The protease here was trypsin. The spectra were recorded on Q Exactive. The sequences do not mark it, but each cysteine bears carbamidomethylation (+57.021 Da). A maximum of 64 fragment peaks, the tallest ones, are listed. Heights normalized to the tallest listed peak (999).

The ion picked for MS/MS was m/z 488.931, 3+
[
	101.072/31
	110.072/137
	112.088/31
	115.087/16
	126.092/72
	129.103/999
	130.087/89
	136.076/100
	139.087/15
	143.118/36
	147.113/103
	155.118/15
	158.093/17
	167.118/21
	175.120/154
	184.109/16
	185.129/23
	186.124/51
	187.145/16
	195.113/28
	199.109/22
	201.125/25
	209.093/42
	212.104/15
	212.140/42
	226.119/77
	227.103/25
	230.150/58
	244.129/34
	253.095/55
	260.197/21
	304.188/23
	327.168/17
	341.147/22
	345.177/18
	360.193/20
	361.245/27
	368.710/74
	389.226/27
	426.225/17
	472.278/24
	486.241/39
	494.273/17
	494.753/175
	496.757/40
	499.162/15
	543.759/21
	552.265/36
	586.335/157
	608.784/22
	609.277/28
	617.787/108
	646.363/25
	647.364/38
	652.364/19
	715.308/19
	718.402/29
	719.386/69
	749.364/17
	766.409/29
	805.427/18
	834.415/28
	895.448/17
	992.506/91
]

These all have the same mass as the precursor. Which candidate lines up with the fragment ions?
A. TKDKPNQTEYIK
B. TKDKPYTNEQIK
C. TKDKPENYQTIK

Answer C: TKDKPENYQTIK.

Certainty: 0.90
Marked peaks: y1 147.113 | y2 260.197 | y3 361.245 | y5 652.364 | y6 766.409 | y7 895.448 | y8 992.506 | y8 2+ 496.757 | b2 230.150 | b3 345.177 | y1-H2O 129.103 | y1-NH3 130.087 | y4-NH3 472.278 | b2-H2O 212.140 | b3-H2O 327.168 | b9-H2O 2+ 543.759 | immonium Q 101.072 | immonium Y 136.076